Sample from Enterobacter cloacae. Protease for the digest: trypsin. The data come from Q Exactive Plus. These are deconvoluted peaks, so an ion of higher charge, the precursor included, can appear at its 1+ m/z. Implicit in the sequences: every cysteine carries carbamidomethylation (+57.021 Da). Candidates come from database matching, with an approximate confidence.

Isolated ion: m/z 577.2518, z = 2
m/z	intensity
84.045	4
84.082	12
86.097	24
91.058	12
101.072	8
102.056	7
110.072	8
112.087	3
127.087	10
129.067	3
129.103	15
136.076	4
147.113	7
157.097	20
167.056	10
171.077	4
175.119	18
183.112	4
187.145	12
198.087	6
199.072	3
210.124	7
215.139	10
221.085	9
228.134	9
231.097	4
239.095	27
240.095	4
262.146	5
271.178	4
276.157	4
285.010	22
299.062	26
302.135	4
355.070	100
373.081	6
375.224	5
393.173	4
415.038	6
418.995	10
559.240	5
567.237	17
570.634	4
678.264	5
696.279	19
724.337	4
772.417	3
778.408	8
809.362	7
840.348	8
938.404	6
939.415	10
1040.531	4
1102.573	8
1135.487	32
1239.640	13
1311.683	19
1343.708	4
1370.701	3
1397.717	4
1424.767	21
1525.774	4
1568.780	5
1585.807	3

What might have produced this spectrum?
#1 QSELETMCR | 99%

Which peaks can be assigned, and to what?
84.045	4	imm(E-H2O)
84.082	12	?
86.097	24	imm(L/I)
91.058	12	?
101.072	8	a1
102.056	7	imm(E)
110.072	8	?
112.087	3	imm(R-NH3)
127.087	10	?
129.067	3	?
129.103	15	?
136.076	4	?
147.113	7	?
157.097	20	?
167.056	10	?
171.077	4	?
175.119	18	y1
183.112	4	?
187.145	12	?
198.087	6	b2-H2O
199.072	3	b2-NH3
210.124	7	?
215.139	10	?
221.085	9	?
228.134	9	?
231.097	4	?
239.095	27	?
240.095	4	?
262.146	5	?
271.178	4	?
276.157	4	?
285.010	22	?
299.062	26	?
302.135	4	?
355.070	100	?
373.081	6	?
375.224	5	?
393.173	4	?
415.038	6	?
418.995	10	?
559.240	5	?
567.237	17	y4
570.634	4	?
678.264	5	y5-H2O
696.279	19	y5
724.337	4	?
772.417	3	?
778.408	8	?
809.362	7	y6
840.348	8	?
938.404	6	y7
939.415	10	?
1040.531	4	?
1102.573	8	?
1135.487	32	?
1239.640	13	?
1311.683	19	?
1343.708	4	?
1370.701	3	?
1397.717	4	?
1424.767	21	?
1525.774	4	?
1568.780	5	?
1585.807	3	?